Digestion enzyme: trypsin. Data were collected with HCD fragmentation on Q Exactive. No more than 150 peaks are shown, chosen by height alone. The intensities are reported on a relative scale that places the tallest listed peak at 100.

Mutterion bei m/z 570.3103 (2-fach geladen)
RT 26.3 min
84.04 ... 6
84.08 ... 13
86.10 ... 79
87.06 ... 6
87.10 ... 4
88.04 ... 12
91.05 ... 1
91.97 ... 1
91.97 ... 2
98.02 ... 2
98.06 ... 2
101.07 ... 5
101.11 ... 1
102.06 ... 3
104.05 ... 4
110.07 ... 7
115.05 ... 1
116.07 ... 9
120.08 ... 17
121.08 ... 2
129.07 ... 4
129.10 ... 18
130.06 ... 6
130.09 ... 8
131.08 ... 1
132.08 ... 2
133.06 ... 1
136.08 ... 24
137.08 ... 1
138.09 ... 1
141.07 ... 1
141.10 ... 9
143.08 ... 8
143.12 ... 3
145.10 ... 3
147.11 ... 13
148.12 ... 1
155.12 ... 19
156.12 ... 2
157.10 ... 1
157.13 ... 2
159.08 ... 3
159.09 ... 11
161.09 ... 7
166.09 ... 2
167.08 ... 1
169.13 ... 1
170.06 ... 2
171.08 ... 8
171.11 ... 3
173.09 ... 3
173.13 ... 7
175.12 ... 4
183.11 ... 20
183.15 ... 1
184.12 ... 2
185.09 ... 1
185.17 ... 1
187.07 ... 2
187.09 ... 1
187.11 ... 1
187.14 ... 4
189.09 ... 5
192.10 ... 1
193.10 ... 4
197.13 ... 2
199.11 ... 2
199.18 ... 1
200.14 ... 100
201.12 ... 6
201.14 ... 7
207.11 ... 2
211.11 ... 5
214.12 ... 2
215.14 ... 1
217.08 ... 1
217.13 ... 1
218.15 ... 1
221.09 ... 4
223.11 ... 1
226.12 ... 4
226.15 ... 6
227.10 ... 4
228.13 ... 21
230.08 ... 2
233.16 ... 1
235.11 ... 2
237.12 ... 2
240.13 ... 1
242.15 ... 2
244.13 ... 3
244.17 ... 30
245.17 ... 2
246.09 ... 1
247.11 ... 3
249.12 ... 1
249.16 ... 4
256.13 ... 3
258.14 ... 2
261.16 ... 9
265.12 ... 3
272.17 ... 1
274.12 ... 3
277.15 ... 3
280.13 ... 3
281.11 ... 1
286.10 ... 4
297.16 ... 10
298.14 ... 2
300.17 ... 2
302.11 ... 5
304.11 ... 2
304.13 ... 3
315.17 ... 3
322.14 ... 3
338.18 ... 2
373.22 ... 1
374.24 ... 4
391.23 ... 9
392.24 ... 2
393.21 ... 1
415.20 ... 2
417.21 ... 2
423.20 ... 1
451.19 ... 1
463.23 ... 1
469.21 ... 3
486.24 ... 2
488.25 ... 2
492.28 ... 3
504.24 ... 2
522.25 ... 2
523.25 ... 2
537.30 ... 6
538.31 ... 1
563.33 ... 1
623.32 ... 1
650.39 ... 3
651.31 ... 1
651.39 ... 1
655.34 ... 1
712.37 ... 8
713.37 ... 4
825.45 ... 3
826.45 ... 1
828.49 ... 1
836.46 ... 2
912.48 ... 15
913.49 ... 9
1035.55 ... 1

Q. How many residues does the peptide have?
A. Residues: 10.

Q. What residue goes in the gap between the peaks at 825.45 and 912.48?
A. The gap is 87.03, which matches serine (S), residue mass 87.03.

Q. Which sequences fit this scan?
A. NISLGYTFPK [99%]

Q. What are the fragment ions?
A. [(147.11, "y1"), (244.17, "y2"), (391.23, "y3"), (492.28, "y4"), (655.34, "y5"), (712.37, "y6"), (825.45, "y7"), (912.48, "y8"), (228.13, "b2"), (315.17, "b3"), (129.10, "y1-H2O"), (130.09, "y1-NH3"), (226.15, "y2-H2O"), (373.22, "y3-H2O"), (211.11, "b2-NH3"), (297.16, "b3-H2O"), (298.14, "b3-NH3"), (87.06, "a1"), (200.14, "a2"), (143.12, "internal-LG-CO"), (171.11, "internal-LG"), (173.13, "internal-IS-CO"), (183.11, "internal-IS-H2O"), (193.10, "internal-GY-CO"), (201.12, "internal-IS"), (221.09, "internal-GY"), (237.12, "internal-YT-CO"), (240.13, "internal-SLG-H2O"), (247.11, "internal-YT-H2O"), (249.12, "internal-TF"), (258.14, "internal-SLG"), (265.12, "internal-YT"), (304.13, "internal-GYT-H2O"), (322.14, "internal-GYT"), (469.21, "internal-GYTF"), (84.08, "K-NH3 immonium"), (86.10, "L/I immonium"), (101.11, "K immonium"), (120.08, "F immonium"), (136.08, "Y immonium"), (87.10, "L/I immonium 13C"), (121.08, "F immonium 13C"), (137.08, "Y immonium 13C"), (148.12, "y1 13C"), (184.12, "internal-IS-H2O 13C"), (201.14, "a2 13C"), (245.17, "y2 13C"), (392.24, "y3 13C"), (713.37, "y6 13C"), (826.45, "y7 13C"), (913.49, "y8 13C")]

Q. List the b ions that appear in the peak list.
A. b2 and b3.

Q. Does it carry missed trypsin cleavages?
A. None present.